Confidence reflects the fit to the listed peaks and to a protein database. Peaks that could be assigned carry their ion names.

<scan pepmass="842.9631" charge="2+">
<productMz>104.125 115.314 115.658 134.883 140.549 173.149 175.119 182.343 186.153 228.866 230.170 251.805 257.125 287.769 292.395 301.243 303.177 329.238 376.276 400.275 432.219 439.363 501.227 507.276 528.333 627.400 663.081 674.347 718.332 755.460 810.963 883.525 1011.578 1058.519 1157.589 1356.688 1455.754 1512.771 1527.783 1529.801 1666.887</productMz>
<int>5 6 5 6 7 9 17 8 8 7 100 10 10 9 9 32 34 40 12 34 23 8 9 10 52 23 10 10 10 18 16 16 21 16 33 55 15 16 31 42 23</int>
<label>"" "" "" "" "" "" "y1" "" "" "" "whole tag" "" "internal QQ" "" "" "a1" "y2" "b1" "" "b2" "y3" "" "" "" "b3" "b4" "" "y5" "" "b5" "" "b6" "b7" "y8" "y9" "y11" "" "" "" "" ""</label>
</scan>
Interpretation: [TMT6plex]-VAQVQQQLEEQR [99%]
Formula: C68[13C]4H122N21[15N]O24
Precursor mass error: +0.6 ppm
Measured neutral mass: 1683.912 Da

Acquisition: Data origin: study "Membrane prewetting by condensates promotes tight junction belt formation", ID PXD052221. Taxonomy: Canis lupus familiaris. The sample: strain: MDCK-II. For digestion, trypsin was used. Instrument used: Orbitrap Fusion Lumos.